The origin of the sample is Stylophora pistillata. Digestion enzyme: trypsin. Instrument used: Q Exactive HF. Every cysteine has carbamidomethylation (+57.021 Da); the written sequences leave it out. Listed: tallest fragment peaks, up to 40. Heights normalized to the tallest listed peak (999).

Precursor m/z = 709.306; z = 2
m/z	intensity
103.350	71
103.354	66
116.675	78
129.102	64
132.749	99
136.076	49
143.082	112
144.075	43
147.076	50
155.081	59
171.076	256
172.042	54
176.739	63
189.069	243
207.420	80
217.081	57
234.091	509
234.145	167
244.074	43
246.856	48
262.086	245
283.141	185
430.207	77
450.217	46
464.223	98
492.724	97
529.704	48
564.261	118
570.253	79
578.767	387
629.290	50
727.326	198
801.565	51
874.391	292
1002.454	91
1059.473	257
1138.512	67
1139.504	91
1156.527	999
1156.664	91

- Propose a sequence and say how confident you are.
  CTPGQFYNSESK, confident, 99%

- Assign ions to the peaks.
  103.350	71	?
103.354	66	?
116.675	78	?
129.102	64	y1-H2O
132.749	99	?
136.076	49	immonium Y
143.082	112	?
144.075	43	?
147.076	50	?
155.081	59	int PG
171.076	256	?
172.042	54	?
176.739	63	?
189.069	243	?
207.420	80	?
217.081	57	int SE
234.091	509	a2
234.145	167	y2
244.074	43	b2-H2O
246.856	48	?
262.086	245	b2
283.141	185	int PGQ
430.207	77	int PGQF
450.217	46	y4
464.223	98	?
492.724	97	y8-H2O^2+
529.704	48	?
564.261	118	y5
570.253	79	y10-NH3^2+
578.767	387	y10^2+
629.290	50	y11^2+
727.326	198	y6
801.565	51	?
874.391	292	y7
1002.454	91	y8
1059.473	257	y9
1138.512	67	y10-H2O
1139.504	91	y10-NH3
1156.527	999	y10
1156.664	91	?

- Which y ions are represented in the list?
  y2, y4, y5, y6, y7, y8, y9, y10 and y11.